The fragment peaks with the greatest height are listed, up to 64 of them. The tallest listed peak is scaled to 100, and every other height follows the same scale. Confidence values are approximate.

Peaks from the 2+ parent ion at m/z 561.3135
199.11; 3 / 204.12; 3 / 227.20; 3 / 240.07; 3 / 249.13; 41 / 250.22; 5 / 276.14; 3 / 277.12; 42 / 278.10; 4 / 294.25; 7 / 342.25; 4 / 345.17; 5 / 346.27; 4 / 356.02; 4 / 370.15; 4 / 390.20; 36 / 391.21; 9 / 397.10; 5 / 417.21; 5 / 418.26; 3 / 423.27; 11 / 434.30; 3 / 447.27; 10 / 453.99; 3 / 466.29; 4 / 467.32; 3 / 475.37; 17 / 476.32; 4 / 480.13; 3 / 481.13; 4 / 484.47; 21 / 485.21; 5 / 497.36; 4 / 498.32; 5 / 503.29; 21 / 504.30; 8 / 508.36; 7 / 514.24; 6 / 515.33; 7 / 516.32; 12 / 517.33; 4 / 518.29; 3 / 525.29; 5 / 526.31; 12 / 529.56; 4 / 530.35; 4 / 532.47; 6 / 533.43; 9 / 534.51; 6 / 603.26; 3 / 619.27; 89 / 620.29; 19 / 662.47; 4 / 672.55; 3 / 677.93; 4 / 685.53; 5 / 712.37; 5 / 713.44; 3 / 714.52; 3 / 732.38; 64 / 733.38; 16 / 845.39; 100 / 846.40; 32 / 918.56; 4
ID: YIIIGDSGVGK, 99%
Calculated mass: 1120.6128 Da | Mass error: -0.3 ppm | Intensity explained: 70% | Bonds covered: 5 of 10 | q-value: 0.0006 | Source protein: Ras-related protein rab-2a (TCDM_14336, V5BBM5) | Protein positions: 10-20 | Precursor neutral mass: 1120.612 Da | Order not shown by the fragments: Y1-I2, G5-D6, S7-V9, G10-K11
Fragment assignments: 204.12 is y2, 249.13 is a2, 277.12 is b2, 342.25 is y4-H2O, 390.20 is b3, 391.21 is b3 isotope, 423.27 is y9++, 447.27 is y5, 475.37 is a4, 485.21 is b4-H2O, 503.29 is b4, 504.30 is b4 isotope, 619.27 is y7, 620.29 is y7 isotope, 732.38 is y8, 733.38 is y8 isotope, 845.39 is y9, 846.40 is y9 isotope, 918.56 is b9

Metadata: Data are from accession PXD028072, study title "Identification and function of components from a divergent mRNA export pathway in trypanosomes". The sample is from Trypanosoma cruzi Dm28c. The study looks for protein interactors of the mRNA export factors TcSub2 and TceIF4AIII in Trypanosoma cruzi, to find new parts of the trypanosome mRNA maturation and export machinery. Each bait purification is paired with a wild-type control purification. Conditions of this sample: strain: Dm28c; treatment: pull-down bait TcSub2. Protein cleavage by trypsin. The mass spectrometer was LTQ Orbitrap XL ETD. Fragment m/z values are accurate only to about 0.5.